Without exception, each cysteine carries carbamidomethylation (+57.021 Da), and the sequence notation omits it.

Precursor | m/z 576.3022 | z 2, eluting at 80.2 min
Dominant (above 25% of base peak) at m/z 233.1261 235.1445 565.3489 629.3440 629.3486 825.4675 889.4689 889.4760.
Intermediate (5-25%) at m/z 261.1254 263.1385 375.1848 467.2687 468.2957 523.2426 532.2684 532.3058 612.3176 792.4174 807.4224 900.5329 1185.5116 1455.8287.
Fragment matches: a2 235.14, b2 263.14, y4-CH4SO 468.30, y5-CH4SO 565.35, y5-NH3 612.32, y5 629.34, y6 792.42, y7-CH4SO 825.47, y7 889.47
What it could be:
* YVPYPPLM[Oxidation]R - 0.90
Molecular formula: C55H82N12O13S | Monoisotopic mass: 1150.5845 Da | Matched intensity: 61% | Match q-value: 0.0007 | Protein's organism: Xenopus laevis | Neutral mass: 1150.590 Da

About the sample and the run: Organism(s): Xenopus laevis. Sample details: material: chromatin immunoprecipitate from sperm nuclei replicated in egg extract; extract: formaldehyde cross-linked chromatin immunoprecipitation, in-gel tryptic digest. Proteins were proteolysed with trypsin. Which instrument? TripleTOF 4600.